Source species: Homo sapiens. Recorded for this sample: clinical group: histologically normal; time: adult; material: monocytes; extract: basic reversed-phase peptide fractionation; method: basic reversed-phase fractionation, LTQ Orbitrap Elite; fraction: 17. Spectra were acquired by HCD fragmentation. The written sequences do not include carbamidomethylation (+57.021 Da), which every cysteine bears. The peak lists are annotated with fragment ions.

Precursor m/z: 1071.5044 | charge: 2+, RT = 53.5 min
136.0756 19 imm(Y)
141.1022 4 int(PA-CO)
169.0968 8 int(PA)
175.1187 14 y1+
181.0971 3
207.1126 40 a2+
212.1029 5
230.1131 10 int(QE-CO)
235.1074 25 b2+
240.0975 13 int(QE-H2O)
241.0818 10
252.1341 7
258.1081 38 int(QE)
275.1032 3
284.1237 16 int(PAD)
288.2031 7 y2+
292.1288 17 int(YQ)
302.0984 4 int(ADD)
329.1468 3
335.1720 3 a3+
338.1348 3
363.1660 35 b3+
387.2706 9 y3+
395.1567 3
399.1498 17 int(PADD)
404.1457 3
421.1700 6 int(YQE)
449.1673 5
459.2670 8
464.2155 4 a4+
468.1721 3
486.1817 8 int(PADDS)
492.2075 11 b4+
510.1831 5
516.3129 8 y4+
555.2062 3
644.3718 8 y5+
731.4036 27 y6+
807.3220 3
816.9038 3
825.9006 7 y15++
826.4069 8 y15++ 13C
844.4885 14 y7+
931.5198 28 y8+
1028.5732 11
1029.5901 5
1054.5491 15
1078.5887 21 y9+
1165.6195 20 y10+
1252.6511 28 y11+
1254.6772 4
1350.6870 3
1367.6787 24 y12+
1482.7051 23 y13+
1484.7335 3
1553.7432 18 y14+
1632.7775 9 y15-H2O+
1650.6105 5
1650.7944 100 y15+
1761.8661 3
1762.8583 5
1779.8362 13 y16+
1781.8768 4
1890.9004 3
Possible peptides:
* AYQEPADDSSFSLSQEVLR | 99%
Modified residues: none
Formula: C92H140N24O35
Theoretical neutral mass: 2140.9913 Da
Mass error: +1.4 ppm
Bonds covered: 17 of 18
Observed mass: 2140.994 Da
Residues whose order the peaks leave open: A1-Y2